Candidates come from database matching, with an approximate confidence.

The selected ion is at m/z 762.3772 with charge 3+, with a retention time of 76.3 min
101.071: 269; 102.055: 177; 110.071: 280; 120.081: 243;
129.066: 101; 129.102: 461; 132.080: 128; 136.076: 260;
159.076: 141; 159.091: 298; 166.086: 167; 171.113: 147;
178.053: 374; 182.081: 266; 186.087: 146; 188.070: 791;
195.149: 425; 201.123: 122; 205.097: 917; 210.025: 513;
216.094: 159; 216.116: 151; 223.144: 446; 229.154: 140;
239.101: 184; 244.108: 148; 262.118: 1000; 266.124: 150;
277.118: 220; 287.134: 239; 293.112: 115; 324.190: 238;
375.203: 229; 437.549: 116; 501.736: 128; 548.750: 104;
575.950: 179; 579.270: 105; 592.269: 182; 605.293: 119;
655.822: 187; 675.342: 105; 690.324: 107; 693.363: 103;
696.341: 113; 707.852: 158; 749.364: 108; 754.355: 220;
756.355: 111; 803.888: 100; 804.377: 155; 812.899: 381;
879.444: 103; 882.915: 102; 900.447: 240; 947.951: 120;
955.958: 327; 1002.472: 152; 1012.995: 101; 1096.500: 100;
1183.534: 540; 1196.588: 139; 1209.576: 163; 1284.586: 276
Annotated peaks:
ion	m/z
imm Q	101.071
imm E	102.055
imm H	110.071
imm W	159.091
y1	205.097
y2-18	244.108
y2	262.118
b2	266.124
internal-TGQ	287.134
y3	375.203
b9^2	548.750
b10^2	605.293
b11^2	655.822
b12-18^2	690.324
b13-18^2	754.355
b14-18^2	803.888
b14-17^2	804.377
b14^2	812.899
b16-18^2	882.915
b17^2	955.958
b9	1096.500
b10	1209.576
Candidate: HQTKEEQSQITSQVTGQIGW
How sure: 90%
PTMs: none
Protein: AP-2 complex subunit mu (AP2M1, Q96CW1)
Location: 142-161
Precursor neutral mass: 2284.110 Da
Cleavage: one end was not made by the enzyme
Residues whose order the peaks leave open: H1-Q2, T3-Q9, S12-V14, T15-Q17

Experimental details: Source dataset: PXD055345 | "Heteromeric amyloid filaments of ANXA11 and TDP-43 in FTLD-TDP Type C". The analysed material came from Homo sapiens. The sample: material: prefrontal cortex, sarkosyl-insoluble filament extract; clinical group: FTLD-TDP type C; extract: sarkosyl-insoluble, chymotrypsin digest; fraction: 4. Proteolysis: chymotrypsin. Instrument: Q Exactive Plus (fragmentation by HCD).